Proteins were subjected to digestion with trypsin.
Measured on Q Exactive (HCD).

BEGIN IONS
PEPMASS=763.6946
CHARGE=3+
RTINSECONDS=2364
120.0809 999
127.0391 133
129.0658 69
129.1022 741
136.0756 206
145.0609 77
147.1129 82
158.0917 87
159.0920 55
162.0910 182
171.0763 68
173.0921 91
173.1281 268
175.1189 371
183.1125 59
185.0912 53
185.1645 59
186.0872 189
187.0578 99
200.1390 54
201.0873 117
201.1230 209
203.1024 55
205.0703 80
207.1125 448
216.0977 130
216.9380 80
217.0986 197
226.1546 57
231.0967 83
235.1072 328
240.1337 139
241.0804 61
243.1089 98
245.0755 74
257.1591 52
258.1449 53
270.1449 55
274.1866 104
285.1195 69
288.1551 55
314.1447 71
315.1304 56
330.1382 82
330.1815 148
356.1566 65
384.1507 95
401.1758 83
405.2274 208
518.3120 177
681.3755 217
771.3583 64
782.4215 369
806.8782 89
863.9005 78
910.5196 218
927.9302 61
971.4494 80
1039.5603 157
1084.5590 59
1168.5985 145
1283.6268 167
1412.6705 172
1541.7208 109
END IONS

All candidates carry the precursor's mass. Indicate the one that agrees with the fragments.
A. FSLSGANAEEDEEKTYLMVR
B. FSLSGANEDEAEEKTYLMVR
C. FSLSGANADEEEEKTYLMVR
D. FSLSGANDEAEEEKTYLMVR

A
Matched ions (b and y): 18 for A, 14 for B, 16 for C and 14 for D.

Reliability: confident
Assigned peaks:
120.0809,immonium F
129.0658,int GA
136.0756,immonium Y
145.0609,int SG
158.0917,y1-NH3
173.0921,int AE-CO
173.1281,int SL-CO
175.1189,y1
183.1125,int SL-H2O
186.0872,int AN
201.0873,int AE
201.1230,int SL
207.1125,a2
216.0977,int SGA
217.0986,b2-H2O
235.1072,b2
240.1337,int EK-H2O
243.1089,int GAN
245.0755,int ED
257.1591,y2-NH3
258.1449,int EK
270.1449,int SLS-H2O
274.1866,y2
288.1551,int SLS
314.1447,int GANA
315.1304,int NAE
330.1382,int SGAN
330.1815,b3-H2O
405.2274,y3
518.3120,y4
681.3755,y5
771.3583,y12++
782.4215,y6
806.8782,y13++
863.9005,y14++
910.5196,y7
927.9302,y16++
971.4494,y17++
1039.5603,y8
1168.5985,y9
1283.6268,y10
1412.6705,y11
1541.7208,y12